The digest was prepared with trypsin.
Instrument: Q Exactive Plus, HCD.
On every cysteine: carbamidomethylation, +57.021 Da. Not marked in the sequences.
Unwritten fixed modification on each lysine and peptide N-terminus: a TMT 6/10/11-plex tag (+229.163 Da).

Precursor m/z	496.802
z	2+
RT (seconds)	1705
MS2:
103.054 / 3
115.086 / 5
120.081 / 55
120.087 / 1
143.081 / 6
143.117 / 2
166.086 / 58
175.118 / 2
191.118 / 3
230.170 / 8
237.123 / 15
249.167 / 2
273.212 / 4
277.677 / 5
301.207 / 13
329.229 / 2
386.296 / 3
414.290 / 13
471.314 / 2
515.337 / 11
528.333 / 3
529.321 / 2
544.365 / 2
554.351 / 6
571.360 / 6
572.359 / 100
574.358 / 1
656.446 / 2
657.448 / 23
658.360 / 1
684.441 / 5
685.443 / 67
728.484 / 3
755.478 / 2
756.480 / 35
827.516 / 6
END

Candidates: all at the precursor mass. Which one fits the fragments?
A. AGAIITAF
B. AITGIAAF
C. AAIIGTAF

AITGIAAF, labeled B.

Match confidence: confident
Annotation: 166.086: y1+; 237.123: y2+; 301.207: b1+; 414.290: b2+; 515.337: b3+; 572.359: b4+; 685.443: b5+; 756.480: b6+; 827.516: b7+; 554.351: b4-H2O+; 273.212: a1+; 386.296: a2+; 544.365: a4+; 657.448: a5+; 728.484: a6+; 115.086: internal AA-CO; 143.081: internal AA; 120.081: Imm-F; 230.170: tag ion